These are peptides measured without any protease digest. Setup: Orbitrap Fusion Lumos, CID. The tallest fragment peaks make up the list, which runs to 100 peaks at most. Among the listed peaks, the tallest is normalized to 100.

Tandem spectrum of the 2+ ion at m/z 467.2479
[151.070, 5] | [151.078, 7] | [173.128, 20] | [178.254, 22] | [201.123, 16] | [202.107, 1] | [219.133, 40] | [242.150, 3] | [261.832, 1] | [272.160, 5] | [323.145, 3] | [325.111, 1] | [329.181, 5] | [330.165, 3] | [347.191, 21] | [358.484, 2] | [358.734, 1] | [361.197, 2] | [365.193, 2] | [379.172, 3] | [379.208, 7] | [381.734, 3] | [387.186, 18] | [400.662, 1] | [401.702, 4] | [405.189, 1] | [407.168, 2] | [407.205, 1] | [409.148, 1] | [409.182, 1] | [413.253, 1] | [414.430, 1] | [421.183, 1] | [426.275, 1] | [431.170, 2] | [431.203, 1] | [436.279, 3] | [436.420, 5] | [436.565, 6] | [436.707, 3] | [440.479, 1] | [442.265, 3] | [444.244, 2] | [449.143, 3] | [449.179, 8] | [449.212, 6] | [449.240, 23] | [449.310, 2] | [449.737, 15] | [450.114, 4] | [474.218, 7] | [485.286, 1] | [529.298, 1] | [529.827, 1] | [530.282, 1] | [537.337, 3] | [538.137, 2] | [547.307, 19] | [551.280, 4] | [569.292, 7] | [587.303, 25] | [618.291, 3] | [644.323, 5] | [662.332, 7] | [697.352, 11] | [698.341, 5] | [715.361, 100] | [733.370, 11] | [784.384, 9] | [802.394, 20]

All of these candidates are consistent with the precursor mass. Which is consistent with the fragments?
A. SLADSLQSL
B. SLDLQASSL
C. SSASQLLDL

A; SLADSLQSL. b and y ions matched: 12 for A, 5 for B and 1 for C.

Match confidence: 0.99
Fragment matches:
| m/z | ion |
|---|---|
| 173.128 | a2 |
| 201.123 | b2 |
| 219.133 | y2 |
| 242.150 | internal LQ |
| 272.160 | b3 |
| 329.181 | y3-H2O |
| 330.165 | y3-NH3 |
| 347.191 | y3 |
| 387.186 | b4 |
| 442.265 | y4-H2O |
| 474.218 | b5 |
| 529.298 | y5-H2O |
| 530.282 | y5-NH3 |
| 547.307 | y5 |
| 569.292 | b6-H2O |
| 587.303 | b6 |
| 644.323 | y6-H2O |
| 662.332 | y6 |
| 697.352 | b7-H2O |
| 715.361 | b7 |
| 733.370 | y7 |
| 784.384 | b8-H2O |
| 802.394 | b8 |